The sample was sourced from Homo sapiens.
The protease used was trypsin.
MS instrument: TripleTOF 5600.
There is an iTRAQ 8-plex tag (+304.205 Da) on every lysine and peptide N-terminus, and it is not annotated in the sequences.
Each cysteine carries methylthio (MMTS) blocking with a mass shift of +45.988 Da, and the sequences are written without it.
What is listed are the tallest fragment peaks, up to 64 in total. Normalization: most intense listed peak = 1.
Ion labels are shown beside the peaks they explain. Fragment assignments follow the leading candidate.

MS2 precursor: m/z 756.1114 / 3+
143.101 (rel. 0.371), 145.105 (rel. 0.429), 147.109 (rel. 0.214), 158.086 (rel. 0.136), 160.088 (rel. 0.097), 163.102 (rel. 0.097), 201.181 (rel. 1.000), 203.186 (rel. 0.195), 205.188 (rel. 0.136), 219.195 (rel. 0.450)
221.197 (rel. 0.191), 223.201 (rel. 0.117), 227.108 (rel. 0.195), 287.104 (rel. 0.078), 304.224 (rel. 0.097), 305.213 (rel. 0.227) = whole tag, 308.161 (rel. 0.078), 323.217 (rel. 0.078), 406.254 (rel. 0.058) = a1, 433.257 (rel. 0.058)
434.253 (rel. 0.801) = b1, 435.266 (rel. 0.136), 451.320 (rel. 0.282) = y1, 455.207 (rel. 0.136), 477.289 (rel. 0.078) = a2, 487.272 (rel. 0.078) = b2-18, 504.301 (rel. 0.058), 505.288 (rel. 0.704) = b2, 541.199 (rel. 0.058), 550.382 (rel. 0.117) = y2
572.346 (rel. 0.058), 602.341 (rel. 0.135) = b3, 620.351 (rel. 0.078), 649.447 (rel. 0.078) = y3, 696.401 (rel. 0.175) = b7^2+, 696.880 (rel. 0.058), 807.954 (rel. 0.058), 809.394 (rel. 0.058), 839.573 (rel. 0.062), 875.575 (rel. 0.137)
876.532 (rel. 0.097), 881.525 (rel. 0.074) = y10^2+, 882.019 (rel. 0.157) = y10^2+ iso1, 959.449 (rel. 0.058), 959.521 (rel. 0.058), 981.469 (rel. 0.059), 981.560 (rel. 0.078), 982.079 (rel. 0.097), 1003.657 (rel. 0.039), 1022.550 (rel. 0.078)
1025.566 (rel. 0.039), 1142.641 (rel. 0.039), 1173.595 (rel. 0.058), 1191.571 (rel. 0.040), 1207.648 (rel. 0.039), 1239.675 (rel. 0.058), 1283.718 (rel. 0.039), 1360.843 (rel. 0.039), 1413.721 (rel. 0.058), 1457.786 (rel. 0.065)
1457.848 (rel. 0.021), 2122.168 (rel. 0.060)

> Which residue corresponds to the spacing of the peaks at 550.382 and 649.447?
The match is valine (V): gap 99.065, residue mass 99.068.

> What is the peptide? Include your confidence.
EAPPMEKPEVVK
Conf.: very strong, 99%

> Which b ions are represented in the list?
b1, b2, b3 and b7.

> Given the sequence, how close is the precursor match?
Referenced to the computed m/z of 756.1130, the error is -2.1 ppm.